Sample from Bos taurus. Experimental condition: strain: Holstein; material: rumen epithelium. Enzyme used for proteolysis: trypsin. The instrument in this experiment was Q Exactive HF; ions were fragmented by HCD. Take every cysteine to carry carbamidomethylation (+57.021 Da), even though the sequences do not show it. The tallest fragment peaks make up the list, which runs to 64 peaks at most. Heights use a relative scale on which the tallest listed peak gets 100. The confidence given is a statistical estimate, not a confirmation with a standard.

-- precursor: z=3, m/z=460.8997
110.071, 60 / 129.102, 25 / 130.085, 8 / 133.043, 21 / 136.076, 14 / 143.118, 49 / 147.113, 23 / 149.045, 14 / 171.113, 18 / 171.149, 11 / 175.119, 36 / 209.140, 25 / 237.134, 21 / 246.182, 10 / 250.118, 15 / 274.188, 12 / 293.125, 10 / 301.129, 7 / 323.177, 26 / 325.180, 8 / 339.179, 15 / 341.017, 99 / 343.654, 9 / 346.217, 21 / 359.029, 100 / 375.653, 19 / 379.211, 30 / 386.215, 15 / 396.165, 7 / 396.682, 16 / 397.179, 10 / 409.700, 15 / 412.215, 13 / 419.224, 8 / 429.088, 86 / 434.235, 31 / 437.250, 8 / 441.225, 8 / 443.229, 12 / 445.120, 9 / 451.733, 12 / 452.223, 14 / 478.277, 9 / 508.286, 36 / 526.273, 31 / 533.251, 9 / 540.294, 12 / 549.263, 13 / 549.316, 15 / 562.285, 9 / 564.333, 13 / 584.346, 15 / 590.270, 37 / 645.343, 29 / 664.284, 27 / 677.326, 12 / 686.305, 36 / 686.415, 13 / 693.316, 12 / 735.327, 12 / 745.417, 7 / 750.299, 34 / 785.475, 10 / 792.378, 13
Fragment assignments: y1 175.119; y4 434.235; y5 549.263; y6 664.284; y7 735.327; b3 379.211; b4 478.277; b5 549.316; imm H 110.071
Proposed peptides: {"LQHVAPADDGTTR": "near certain, 99%"}
Mods: none
Elemental formula: C57H93N19O21
Precursor error: -1.5 ppm
Intensity explained: 17%
Bonds covered: 8 of 12
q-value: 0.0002
Species: Bos taurus
Neutral mass: 1379.677 Da